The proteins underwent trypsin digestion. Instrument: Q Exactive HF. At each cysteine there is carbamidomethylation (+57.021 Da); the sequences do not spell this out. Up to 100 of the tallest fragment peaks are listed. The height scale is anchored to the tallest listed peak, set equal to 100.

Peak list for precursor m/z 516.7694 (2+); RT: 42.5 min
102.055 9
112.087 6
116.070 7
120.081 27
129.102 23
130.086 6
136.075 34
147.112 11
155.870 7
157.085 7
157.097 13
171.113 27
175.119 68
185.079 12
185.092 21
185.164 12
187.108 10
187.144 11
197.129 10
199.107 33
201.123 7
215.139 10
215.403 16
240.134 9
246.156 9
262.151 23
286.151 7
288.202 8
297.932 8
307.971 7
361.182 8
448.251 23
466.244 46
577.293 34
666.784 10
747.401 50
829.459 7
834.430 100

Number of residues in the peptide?
Peptide length = 10 residues.

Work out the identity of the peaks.
175.119 = y1 +R, 262.151 = y2 +S, 448.251 = y4 +SV, 577.293 = y5 +E, 747.401 = y7 +GL, 834.430 = y8 +S, 466.244 = y9^2 +P, 199.107 = b2 +TP, 171.113 = a2, 157.097 = internal PS-CO, 185.092 = internal PS, 187.108 = internal SV, 102.055 = immonium E, 112.087 = immonium R-NH3

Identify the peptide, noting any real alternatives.
TPSGLESVSR (0.99)

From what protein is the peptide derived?
DNA double-strand break repair Rad50 ATPase (rad50, A0A2B4RUN1), residues 1998 to 2007.

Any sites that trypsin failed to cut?
There are none.

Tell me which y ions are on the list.
y1, y2, y4, y5, y7, y8 and y9.